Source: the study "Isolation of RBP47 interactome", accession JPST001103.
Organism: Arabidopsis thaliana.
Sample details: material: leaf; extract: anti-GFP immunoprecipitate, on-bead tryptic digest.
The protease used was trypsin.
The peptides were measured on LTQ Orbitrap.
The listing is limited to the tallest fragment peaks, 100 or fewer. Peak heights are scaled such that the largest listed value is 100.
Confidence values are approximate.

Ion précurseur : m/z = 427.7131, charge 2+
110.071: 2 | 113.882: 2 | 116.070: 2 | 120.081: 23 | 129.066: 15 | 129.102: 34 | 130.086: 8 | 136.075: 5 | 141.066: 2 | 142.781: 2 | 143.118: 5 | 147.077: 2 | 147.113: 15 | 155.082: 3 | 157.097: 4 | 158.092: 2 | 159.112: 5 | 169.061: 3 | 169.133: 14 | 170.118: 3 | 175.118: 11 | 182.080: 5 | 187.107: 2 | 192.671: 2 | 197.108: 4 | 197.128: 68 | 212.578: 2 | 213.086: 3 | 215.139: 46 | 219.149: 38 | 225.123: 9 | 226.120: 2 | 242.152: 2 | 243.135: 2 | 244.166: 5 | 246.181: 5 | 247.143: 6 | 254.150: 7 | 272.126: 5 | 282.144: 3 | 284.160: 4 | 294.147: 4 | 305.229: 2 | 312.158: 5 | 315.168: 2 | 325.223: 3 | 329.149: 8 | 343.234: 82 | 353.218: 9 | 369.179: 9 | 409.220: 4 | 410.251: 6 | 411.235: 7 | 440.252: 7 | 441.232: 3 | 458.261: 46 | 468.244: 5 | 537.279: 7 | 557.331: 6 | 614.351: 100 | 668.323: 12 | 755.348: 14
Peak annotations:
120.081,immonium F
158.092,y1-NH3
159.112,a2
175.118,y1
187.107,b2
369.179,y6-H2O++
409.220,y3
537.279,y4
668.323,y5
755.348,y6
Suggested sequence: VSMQFSR - 90%
Formula: C36H59N11O11S
Theoretical neutral mass: 853.4116 Da
Error: +0.0 ppm
Bond coverage: 5 of 6
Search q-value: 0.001
Neutral mass: 853.412 Da